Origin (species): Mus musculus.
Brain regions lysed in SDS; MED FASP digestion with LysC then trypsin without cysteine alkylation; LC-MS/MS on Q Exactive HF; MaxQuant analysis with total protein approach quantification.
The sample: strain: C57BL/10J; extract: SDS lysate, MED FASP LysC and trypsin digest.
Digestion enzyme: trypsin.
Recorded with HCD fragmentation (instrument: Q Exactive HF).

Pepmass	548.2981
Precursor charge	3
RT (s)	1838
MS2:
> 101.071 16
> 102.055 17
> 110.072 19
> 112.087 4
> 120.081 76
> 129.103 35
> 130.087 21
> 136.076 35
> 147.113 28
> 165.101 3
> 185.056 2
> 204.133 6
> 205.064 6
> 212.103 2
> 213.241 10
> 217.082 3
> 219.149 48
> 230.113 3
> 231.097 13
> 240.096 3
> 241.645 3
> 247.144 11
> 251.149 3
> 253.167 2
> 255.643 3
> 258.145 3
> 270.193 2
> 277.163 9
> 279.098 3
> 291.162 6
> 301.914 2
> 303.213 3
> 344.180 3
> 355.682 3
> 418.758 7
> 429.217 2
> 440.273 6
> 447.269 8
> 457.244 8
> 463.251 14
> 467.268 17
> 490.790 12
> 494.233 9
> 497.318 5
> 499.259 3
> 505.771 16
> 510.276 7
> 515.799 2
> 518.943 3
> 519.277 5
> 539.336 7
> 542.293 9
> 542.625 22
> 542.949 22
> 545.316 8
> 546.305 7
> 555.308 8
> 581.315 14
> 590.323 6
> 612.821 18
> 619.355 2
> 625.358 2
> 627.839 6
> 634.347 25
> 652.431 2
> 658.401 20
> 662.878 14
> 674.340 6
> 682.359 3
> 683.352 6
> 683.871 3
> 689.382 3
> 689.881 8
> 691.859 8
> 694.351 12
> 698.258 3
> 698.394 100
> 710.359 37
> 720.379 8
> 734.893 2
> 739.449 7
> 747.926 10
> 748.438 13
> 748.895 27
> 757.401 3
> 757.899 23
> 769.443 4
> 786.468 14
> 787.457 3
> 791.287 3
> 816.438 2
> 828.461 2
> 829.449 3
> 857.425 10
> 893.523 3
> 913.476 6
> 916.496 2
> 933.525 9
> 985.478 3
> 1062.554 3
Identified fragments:
147.113,y_1+ +K
204.133,y_2+ +G
545.316,y_5+ +RQG
658.401,y_6+ +L
786.468,y_7+ +Q
933.525,y_8+ +F
467.268,y_8++
510.276,b_5+
255.643,b_5++
581.315,b_6+ +A
291.162,b_6++
710.359,b_7+ +E
355.682,b_7++
857.425,b_8+ +F
429.217,b_8++
985.478,b_9+ +Q
627.839,b_11++ +LR
691.859,b_12++ +Q
720.379,b_13++ +G
748.895,b_14++ +G
129.103,y_1-H2O+
130.087,y_1-NH3+
916.496,y_8-NH3+
683.352,b_12-NH3++
682.359,a_7+
542.293,precursor-H2O+++
542.625,precursor-NH3+++
101.071,imm. Q
102.055,imm. E
112.087,imm. R-NH3
120.081,imm. F
Candidate: APRNAAEFQLRQGGK - 0.99
Calculated monoisotopic mass: 1641.8699 Da
Error: +1.5 ppm
Share of listed intensity explained: 42%
Cleavages seen: 10 of 14
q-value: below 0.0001
From protein: Alpha-1B-glycoprotein (A1bg, Q19LI2)
Position in protein: 247-261
Residues whose order the peaks leave open: A1-A5